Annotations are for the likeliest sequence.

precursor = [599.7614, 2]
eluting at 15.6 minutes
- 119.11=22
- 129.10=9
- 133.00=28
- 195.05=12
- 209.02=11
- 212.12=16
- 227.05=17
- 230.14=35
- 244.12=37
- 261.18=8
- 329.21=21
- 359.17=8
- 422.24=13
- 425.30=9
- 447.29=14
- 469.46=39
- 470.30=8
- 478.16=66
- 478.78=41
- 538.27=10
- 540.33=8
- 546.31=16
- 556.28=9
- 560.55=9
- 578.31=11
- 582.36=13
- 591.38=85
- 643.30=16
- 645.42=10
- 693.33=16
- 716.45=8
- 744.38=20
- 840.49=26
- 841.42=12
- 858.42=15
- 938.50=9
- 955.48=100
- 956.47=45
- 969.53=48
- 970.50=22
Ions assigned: 425.30 is y3, 744.38 is y6, 858.42 is y7, 955.48 is y8, 478.16 is y8++, 244.12 is b2, 840.49 is y7-H2O, 938.50 is y8-NH3, 469.46 is y8-H2O++, 227.05 is b2-NH3, 538.27 is b5-H2O or y4-H2O, 556.28 is y4 or b5, 643.30 is y5 or b6, 956.47 is y8 isotope
Possible sequences:
1. DQPNTSMSRY (99%)
Calculated monoisotopic mass: 1197.5084 Da | Bonds covered: 4 of 9 | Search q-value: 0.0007 | Residues whose order the peaks leave open: D1-Q2, T5-M7, S8-Y10

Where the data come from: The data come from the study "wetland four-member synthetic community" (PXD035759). Sample details: organism: Ruminiclostridium cellulolyticum + Desulfovibrio vulgaris + Methanospirillum hungatei + Methanosaeta concilii; strain: H10 + Hildenborough + JF-1 + GP6; material: cells (quad-culture cell pellet); medium: modified VM medium with 10 g/L cellulose. Digestion of the proteins employed trypsin. Tandem mass spectra were obtained on LTQ Orbitrap Elite by means of HCD fragmentation. Fragment masses are of low resolution, good to about 0.5 m/z.